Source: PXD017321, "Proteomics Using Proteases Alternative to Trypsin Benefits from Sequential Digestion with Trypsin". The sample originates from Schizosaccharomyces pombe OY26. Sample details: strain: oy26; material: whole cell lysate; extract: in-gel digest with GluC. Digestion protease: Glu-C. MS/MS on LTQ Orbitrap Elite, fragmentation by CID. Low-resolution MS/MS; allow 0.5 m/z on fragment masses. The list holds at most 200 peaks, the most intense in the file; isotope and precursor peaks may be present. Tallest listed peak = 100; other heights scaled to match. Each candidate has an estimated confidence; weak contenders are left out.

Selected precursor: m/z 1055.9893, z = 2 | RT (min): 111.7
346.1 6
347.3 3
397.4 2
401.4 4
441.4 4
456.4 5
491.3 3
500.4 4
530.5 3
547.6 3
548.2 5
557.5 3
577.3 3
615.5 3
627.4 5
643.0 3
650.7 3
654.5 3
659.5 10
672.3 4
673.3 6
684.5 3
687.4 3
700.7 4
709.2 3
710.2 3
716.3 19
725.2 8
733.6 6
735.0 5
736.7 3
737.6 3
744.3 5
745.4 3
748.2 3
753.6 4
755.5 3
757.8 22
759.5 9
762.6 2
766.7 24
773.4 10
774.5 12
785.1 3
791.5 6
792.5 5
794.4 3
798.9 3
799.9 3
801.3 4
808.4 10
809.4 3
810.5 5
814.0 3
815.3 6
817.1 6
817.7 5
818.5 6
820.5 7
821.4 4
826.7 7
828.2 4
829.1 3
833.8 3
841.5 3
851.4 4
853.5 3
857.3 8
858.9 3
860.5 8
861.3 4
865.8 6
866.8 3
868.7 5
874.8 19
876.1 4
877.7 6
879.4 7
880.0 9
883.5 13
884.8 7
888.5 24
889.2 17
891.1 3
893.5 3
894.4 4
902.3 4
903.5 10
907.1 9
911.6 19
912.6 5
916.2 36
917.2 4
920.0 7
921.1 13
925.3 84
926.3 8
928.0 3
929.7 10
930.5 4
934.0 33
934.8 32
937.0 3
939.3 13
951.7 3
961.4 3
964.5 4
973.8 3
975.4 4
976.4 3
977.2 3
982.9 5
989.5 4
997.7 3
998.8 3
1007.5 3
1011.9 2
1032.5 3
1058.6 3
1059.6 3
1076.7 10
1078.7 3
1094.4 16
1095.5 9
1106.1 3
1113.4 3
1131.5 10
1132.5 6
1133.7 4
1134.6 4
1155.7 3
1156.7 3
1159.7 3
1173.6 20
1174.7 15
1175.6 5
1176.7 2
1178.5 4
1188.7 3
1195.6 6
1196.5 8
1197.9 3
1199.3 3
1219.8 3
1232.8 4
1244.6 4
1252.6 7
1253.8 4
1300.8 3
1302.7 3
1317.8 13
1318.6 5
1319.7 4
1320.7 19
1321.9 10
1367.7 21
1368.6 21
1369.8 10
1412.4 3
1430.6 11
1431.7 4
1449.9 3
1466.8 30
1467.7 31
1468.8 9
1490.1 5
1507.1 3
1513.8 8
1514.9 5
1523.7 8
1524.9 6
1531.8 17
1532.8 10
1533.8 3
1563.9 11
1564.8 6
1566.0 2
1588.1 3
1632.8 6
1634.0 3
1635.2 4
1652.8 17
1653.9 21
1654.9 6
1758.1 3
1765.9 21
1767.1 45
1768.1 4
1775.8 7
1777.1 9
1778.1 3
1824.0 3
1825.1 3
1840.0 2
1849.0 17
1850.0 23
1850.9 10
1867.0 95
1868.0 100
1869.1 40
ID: SFTPDGWFRTGDVGELTPE, secure
Mods: none; Formula: C95H135N23O32; Precursor mass error: -0.1 ppm; Backbone bonds with an ion: 14 of 18; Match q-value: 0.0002; Protein match: Long-chain-fatty-acid--CoA ligase 1 (lcf1, O60135); Taxon: Schizosaccharomyces pombe; Measured neutral mass: 2109.964 Da
Peak labels:
ion	m/z
b5	548.2
a6	577.3
b7-18	773.4
b7	791.5
y8-18	841.5
b16^2	883.5
y16^2	888.5
b17^2	934.0
y17^2	939.3
b9	1094.4
b9+i	1095.5
y11	1173.6
y11+i	1174.7
b10	1195.6
b11	1252.6
b11+i	1253.8
y12-18	1302.7
y12	1320.7
b12	1367.7
b12+i	1368.6
b13	1466.8
b13+i	1467.7
b14	1523.7
y14	1563.9
y14+i	1564.8
b15	1652.8
b15+i	1653.9
b16	1765.9
y16	1775.8
b17-18	1849.0
b17-17	1850.0
b17-17+i	1850.9
b17	1867.0
b17+i	1868.0